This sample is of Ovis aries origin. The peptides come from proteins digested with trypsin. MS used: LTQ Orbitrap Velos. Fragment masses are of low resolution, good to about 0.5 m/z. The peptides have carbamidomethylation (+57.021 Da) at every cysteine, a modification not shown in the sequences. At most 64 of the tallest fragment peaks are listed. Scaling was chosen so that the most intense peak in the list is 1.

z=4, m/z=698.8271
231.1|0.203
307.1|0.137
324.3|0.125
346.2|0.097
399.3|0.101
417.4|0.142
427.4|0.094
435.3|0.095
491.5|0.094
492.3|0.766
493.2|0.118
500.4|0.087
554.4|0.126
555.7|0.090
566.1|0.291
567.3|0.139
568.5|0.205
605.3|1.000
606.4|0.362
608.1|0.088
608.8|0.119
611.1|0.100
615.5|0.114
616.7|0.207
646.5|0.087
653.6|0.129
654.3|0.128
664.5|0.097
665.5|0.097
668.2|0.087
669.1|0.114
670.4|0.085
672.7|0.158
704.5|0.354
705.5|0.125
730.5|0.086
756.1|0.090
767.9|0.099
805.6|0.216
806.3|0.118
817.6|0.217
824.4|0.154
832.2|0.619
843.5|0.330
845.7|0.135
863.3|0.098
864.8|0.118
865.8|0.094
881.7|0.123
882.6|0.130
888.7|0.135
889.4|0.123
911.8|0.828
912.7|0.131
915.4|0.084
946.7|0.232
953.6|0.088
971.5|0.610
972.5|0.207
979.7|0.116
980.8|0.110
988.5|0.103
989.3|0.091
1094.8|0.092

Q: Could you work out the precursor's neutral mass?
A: 2791.279 Da, which is the difference m/z − 1.00728 multiplied by 4.

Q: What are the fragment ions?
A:
y2	307.1
y3	435.3
y4	492.3
y4 M+1	493.2
y10^2	566.1
y5	605.3
y5 M+1	606.4
y6	704.5
y6 M+1	705.5
y13^2	756.1
y14^2	805.6
y7	817.6
b6-18	824.4
b13^2	832.2
y15^2	863.3
y16^2	911.8
y8	946.7
b7	971.5
b7 M+1	972.5
b16^2	988.5
b18^2	1094.8

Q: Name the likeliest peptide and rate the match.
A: {"KHWDDCEPDVSRHPSEIVIGQCK": "confident, 99%"}

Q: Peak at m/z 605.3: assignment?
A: m/z 605.3: y5, the last 5 residues (IGQCK), charge 1+.

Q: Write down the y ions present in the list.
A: y2, y3, y4, y5, y6, y7, y8, y10, y13, y14, y15 and y16.

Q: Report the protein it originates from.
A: Histidine-rich glycoprotein (JEQ12_001511, A0A836AHB6), residues 108 to 130 (other genes whose proteins hold it: 1).